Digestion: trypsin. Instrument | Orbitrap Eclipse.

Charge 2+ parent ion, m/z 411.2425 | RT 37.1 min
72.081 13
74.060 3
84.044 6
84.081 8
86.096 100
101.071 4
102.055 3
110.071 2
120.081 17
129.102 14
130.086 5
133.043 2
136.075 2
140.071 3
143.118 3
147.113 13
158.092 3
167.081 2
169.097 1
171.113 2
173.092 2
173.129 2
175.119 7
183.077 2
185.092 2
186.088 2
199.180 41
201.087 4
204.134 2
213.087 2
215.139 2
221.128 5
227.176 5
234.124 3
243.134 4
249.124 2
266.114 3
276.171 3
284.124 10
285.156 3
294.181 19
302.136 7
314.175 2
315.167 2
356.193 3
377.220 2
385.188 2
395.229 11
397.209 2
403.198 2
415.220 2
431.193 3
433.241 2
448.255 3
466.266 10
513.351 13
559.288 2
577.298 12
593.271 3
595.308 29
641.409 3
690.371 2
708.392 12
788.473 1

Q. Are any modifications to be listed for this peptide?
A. Negative.

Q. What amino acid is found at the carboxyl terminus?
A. It is lysine (K).

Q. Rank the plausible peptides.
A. LIEATFK [0.99]

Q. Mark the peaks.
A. 86.096 is immonium L/I, 199.180 is a(2)+, 595.308 is y(5)+, 294.181 is y(2)+, 120.081 is immonium F, 129.102 is y(1)-H2O+, 147.113 is y(1)+, 708.392 is y(6)+, 577.298 is y(5)-H2O+, 395.229 is y(3)+, 284.124 is int. EAT-H2O, 466.266 is y(4)+, 84.081 is immonium K-NH3, 302.136 is int. EAT, 84.044 is immonium E-H2O, 130.086 is y(1)-NH3+, 227.176 is b(2)+, 221.128 is int. TF-CO, 201.087 is int. EA, 243.134 is int. IE, 74.060 is immonium T, 276.171 is y(2)-H2O+, 102.055 is immonium E, 448.255 is y(4)-H2O+, 377.220 is y(3)-H2O+, 173.092 is int. AT, 215.139 is int. IE-CO, 183.077 is int. EA-H2O, 249.124 is int. TF, 415.220 is int. IEAT
Looks chimeric with: NAVAVALC[Carbamidomethyl]TQGK, charge 3, m/z 411.22; its peaks: 186.088 is b(2)+, 204.134 is y(2)+, 285.156 is b(3)+, 356.193 is b(4)+, 433.241 is y(4)+, 593.271 is y(5)+